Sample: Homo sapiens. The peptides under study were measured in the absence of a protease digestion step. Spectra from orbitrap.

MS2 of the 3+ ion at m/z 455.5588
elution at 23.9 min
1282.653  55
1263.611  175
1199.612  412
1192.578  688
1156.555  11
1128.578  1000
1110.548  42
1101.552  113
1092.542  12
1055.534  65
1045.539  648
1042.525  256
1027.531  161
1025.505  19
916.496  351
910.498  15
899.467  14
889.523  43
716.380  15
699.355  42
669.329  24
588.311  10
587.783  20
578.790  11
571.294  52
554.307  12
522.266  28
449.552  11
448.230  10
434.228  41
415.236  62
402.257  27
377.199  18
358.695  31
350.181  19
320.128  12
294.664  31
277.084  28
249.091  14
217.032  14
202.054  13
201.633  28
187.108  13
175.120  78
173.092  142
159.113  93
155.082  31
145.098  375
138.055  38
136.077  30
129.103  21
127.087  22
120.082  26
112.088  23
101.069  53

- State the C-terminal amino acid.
  It is arginine (R).

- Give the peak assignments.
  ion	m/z
immonium Q	101.069
immonium R-17	112.088
a(2)	145.098
b(2)-18	155.082
b(2)	173.092
y(1)	175.120
y(3)^2	201.633
M[+15.9949]E-28 internal	249.091
M[+15.9949]E internal	277.084
y(5)^2	294.664
b(3)	320.128
y(6)-17^2	350.181
y(6)^2	358.695
y(3)	402.257
y(7)^2	415.236
precursor-64^3	434.228
precursor-18^3	449.552
y(5)-17	571.294
y(10)-18^2	587.783
y(6)-17	699.355
y(6)	716.380
y(8)-17	899.467
y(8)	916.496
y(9)-18	1027.531
y(9)	1045.539
y(10)-64	1128.578
y(10)	1192.578
y(11)-64	1199.612
y(11)	1263.611

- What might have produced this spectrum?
  TAM[+15.9949]ESIQGEARR [99%]

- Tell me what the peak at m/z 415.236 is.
  The peak at m/z 415.236 is assigned to y(7)^2, which represents the last 7 residues (IQGEARR), charge 2+.